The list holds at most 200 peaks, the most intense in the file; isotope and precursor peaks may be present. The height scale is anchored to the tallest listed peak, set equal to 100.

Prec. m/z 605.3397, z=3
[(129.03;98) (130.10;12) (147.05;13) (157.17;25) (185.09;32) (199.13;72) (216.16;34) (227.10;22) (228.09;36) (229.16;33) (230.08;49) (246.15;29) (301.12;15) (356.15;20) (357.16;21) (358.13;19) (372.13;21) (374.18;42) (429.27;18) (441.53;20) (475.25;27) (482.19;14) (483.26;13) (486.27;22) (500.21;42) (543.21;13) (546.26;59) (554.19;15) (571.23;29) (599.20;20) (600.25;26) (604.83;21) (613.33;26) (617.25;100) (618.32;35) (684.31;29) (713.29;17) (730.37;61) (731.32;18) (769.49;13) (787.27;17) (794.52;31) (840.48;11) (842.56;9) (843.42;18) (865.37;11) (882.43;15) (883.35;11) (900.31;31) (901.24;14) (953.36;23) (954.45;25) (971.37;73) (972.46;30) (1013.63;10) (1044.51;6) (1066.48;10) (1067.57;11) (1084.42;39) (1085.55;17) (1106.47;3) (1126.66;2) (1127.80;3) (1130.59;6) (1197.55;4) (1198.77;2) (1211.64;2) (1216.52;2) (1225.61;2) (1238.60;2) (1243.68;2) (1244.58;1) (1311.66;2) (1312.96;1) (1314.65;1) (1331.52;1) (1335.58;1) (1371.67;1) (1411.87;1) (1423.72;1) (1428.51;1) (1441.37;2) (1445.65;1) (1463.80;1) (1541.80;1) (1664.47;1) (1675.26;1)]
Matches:
1. SQGLNALSEAIIAATKQV [very strong, 98%]
Mass error: +1.5 ppm
Matched intensity: 61%
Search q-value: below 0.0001
Peak identities:
216.16  b2
228.09  y2-H2O
246.15  y2
356.15  y3-H2O
357.16  y3-NH3
374.18  y3
475.25  y4
482.19  b5-H2O
486.27  b10(2+)
500.21  b5
543.21  a6 or b11(2+)
546.26  y5
554.19  b6-NH3
571.23  b6
600.25  y6-NH3
613.33  y12-H2O(2+)
617.25  y6
618.32  y6 iso1
684.31  b7
713.29  y7-NH3
730.37  y7
731.32  y7 iso1
843.42  y8
882.43  b9-H2O
900.31  b9
901.24  b9 iso1
953.36  b10-H2O
954.45  b10-NH3
971.37  b10
972.46  b10 iso1
1066.48  b11-H2O
1084.42  b11
1085.55  b11 iso1
1130.59  y11
1197.55  b12
1225.61  y12-H2O
1243.68  y12
1244.58  y12 iso1
1311.66  a14
1314.65  y13
1541.80  y15

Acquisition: Digestion was done with trypsin. Which instrument and fragmentation? Orbitrap Fusion and HCD. Low-resolution MS/MS; allow 0.5 m/z on fragment masses.